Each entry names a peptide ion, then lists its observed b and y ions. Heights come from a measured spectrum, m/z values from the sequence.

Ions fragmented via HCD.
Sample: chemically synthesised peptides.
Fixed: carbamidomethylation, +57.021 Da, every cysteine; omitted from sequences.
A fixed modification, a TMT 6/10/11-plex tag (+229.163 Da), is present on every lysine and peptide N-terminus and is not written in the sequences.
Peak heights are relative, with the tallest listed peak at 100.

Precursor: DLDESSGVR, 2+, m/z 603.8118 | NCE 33
175.119	75	y1+
331.209	4	y3+
345.197	38	b1+
418.241	6	y4+
458.281	9	b2+
505.273	41	y5+
573.308	100	b3+
634.315	89	y6+
702.351	35	b4+
749.342	15	y7+
789.383	19	b5+
862.427	49	y8+
876.415	14	b6+
933.436	76	b7+
1032.505	35	b8+

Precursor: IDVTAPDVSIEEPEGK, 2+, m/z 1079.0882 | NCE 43
343.254	17	b1+
376.276	9	y1+
433.297	26	y2+
458.281	100	b2+
557.350	25	b3+
562.340	3	y3+
658.397	30	b4+
659.393	40	y4+
729.434	13	b5+
788.435	4	y5+
917.478	3	y6+
941.514	8	b7+
1030.562	1	y7+
1040.583	1	b8+
1117.594	1	y8+
1127.615	1	b9+

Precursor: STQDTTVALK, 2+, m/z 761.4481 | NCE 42
317.202	43	b1+
376.276	100	y1+
418.250	25	b2+
489.360	43	y2+
546.308	19	b3+
560.397	50	y3+
659.465	24	y4+
661.335	87	b4+
760.513	12	y5+
762.383	25	b5+
861.561	21	y6+
863.431	46	b6+
962.499	27	b7+
976.588	6	y7+
1033.536	24	b8+
1146.620	10	b9+

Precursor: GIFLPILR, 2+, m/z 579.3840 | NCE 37
175.119	57	y1+
287.192	13	b1+
288.203	5	y2+
379.750	3	y6++
400.276	18	b2+
401.287	3	y3+
498.340	13	y4+
547.344	50	b3+
611.424	5	y5+
660.428	100	b4+
757.481	9	b5+
758.492	21	y6+
870.565	28	b6+
871.576	23	y7+
983.649	11	b7+

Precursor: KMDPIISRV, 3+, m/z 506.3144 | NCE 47
118.086	1	y1+
274.187	3	y2+
294.218	13	b1++
359.738	8	b2++
361.219	4	y3+
417.251	100	b3++
465.778	18	b4++
474.303	5	y4+
522.320	9	b5++
578.862	2	b6++
587.388	5	y5+
684.440	44	y6+
833.496	2	b3+

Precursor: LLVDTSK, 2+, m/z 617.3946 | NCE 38
343.254	100	b1+
376.276	50	y1+
456.338	69	b2+
463.308	22	y2+
555.407	31	b3+
564.355	85	y3+
670.434	64	b4+
679.382	50	y4+
771.481	9	b5+
778.451	39	y5+
858.513	7	b6+
891.535	41	y6+

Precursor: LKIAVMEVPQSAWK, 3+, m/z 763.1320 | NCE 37
343.254	7	b1+
350.760	3	b2++
376.276	24	y1+
407.302	6	b3++
442.820	23	b4++
473.271	9	y6++
492.355	28	b5++
557.875	31	b6++
562.355	20	y2+
622.396	100	b7++
633.392	12	y3+
671.930	23	b8++
700.512	4	b2+
720.424	28	y4+
813.596	4	b3+
848.483	7	y5+
884.633	6	b4+
945.536	48	y6+
983.702	7	b5+
1044.604	3	y7+
1114.742	5	b6+
1173.646	1	y8+
1243.785	18	b7+
1304.687	2	y9+
1342.853	7	b8+

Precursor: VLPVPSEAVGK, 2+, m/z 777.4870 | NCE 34
329.239	76	b1+
376.276	8	y1+
433.297	25	y2+
442.323	100	b2+
458.769	9	y7++
532.366	8	y3+
539.375	7	b3+
556.829	2	y9++
603.403	10	y4+
613.371	7	y10++
638.444	31	b4+
732.445	3	y5+
819.477	3	y6+
916.530	44	y7+
951.571	2	b7+
1015.599	3	y8+
1022.608	2	b8+
1112.651	43	y9+
1121.677	2	b9+
1178.698	1	b10+
1225.735	12	y10+

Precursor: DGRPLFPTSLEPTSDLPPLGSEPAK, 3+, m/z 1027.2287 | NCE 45
272.686	4	y3++
345.197	13	b1+
376.276	45	y1+
384.732	2	b5++
402.219	3	b2+
447.313	14	y2+
458.266	4	b6++
506.793	3	b7++
514.303	3	y8++
544.366	100	y3+
557.316	7	b8++
558.320	10	b3+
562.829	8	y9++
600.832	17	b9++
657.374	10	b10++
673.408	9	y4+
721.896	20	b11++
760.440	9	y5+
768.457	3	b5+
770.422	3	b12++
770.925	2	y13++
817.462	28	y6+
819.451	1	y14++
820.946	1	b13++
864.462	1	b14++
915.525	5	b6+
921.975	8	b15++
930.546	11	y7+
940.514	2	y16++
1027.599	17	y8+
1113.625	2	b8+
1124.651	10	y9+
1156.615	2	y20++
1200.657	4	b9+
1313.741	2	b10+
1442.784	7	b11+
1842.943	3	b15+

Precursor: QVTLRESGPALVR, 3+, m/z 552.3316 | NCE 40
175.119	100	y1+
274.187	5	y2+
278.184	7	y5++
358.229	21	b1+
387.271	7	y3+
414.269	6	b5++
457.297	20	b2+
458.309	10	y4+
522.306	6	b7++
550.817	20	b8++
555.361	14	y5+
558.345	29	b3+
599.343	14	b9++
599.849	12	y11++
612.383	18	y6+
634.862	62	b10++
649.383	12	y12++
671.429	8	b4+
691.404	23	b11++
699.415	26	y7+
740.938	10	b12++
828.457	25	y8+
1197.679	3	b9+

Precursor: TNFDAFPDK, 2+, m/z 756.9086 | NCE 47
331.218	42	b1+
376.276	89	y1+
445.261	33	b2+
491.303	8	y2+
588.355	37	y3+
592.329	11	b3+
707.356	100	b4+
735.424	5	y4+
778.393	16	b5+
806.461	3	y5+
925.462	2	b6+

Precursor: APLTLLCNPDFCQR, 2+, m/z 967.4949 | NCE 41
175.119	31	y1+
301.207	85	b1+
303.178	9	y2+
398.260	14	b2+
463.208	9	y3+
511.344	20	b3+
610.277	100	y4+
612.392	36	b4+
725.304	5	y5+
725.476	25	b5+
822.356	25	y6+
838.560	13	b6+
936.399	9	y7+
998.591	4	b7+
1096.430	14	y8+
1112.634	4	b8+
1209.514	10	y9+
1322.598	6	y10+
1324.713	2	b10+
1423.646	6	y11+
1536.730	3	y12+
1633.782	11	y13+

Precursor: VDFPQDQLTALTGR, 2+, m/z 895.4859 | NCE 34
175.119	11	y1+
232.140	4	y2+
329.239	22	b1+
333.188	5	y3+
430.253	2	y8++
444.266	100	b2+
446.272	5	y4+
517.309	6	y5+
591.334	39	b3+
600.323	1	y11++
618.357	5	y6+
688.387	2	b4+
731.441	5	y7+
816.445	9	b5+
859.500	46	y8+
931.472	29	b6+
974.527	7	y9+
1059.531	10	b7+
1102.585	2	y10+
1172.615	5	b8+
1199.638	50	y11+
1273.663	2	b9+
1344.700	4	b10+
1346.706	46	y12+
1457.784	2	b11+
1461.733	22	y13+

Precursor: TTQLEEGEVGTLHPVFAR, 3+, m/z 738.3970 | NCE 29
175.119	13	y1+
363.706	7	y6++
560.324	27	b3+
589.346	100	y5+
673.408	27	b4+
726.405	47	y6+
802.451	33	b5+
812.923	7	b13++
839.489	13	y7+
931.493	20	b6+
940.536	7	y8+
988.515	20	b7+
997.558	40	y9+
1096.626	13	y10+
1117.557	40	b8+
1216.626	7	b9+